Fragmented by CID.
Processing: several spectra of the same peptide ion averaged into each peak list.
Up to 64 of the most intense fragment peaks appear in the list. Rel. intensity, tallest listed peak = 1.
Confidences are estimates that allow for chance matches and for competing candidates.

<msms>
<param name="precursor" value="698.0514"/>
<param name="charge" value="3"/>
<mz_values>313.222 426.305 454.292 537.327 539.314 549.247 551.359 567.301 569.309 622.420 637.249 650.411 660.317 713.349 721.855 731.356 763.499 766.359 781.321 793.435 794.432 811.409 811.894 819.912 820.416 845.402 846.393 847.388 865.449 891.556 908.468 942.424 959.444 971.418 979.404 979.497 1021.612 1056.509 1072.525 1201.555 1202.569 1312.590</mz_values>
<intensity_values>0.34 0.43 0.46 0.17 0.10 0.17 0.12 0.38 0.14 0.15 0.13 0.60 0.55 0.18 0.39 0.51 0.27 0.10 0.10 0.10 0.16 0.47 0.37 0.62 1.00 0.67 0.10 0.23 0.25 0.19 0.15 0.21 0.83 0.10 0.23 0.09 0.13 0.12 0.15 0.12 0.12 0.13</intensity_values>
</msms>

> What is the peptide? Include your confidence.
LGGLLPVIQELNNANEEIR (prob. 99%)

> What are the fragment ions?
y14(2+) isotope	820.42
y8	959.44
y7	845.40
y14(2+)	819.91
b7	650.41
y5	660.32
y6	731.36
y14-NH3(2+)	811.41
b5	454.29
a5	426.31
y12(2+)	721.86
int. PVIQE	567.30
b8	763.50
y8-NH3	942.42
b9	891.56
y6-H2O	713.35
a7	622.42
y9	1072.53
y11-NH3	1312.59
b6	551.36
y10 isotope	1202.57
y10	1201.56
y7 isotope	846.39

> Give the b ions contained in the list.
b5, b6, b7, b8 and b9.

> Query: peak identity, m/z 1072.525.
You are looking at y9 at m/z 1072.525, which corresponds to the last 9 residues (LNNANEEIR), charge 1+.